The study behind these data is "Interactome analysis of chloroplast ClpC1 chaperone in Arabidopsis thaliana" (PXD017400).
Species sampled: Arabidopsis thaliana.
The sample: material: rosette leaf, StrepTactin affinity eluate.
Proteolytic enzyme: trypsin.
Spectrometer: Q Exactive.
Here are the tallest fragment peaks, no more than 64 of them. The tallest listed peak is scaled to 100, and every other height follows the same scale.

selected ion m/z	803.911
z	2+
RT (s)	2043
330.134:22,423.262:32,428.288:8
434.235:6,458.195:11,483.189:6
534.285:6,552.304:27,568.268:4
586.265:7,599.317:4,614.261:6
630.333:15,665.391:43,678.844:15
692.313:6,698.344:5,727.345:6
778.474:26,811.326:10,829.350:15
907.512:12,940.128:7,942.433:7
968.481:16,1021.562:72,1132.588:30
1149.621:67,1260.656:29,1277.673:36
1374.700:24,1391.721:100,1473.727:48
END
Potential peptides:
1. [+57.0215]-SANQQNEILEYLK (65%)
2. another sequence or form (35%)
Observed mass: 1605.807 Da
Fragment assignments: y(3) 423.26, b(4) 458.20, y(4) 552.30, b(5) 586.27, y(10)-H2O(2+) 630.33, y(5) 665.39, y(6) 778.47, b(7)-H2O 811.33, b(7) 829.35, y(7) 907.51, b(8) 942.43, y(8) 1021.56, y(9)-NH3 1132.59, y(9) 1149.62, y(10)-NH3 1260.66, y(10) 1277.67, y(11)-NH3 1374.70, y(11) 1391.72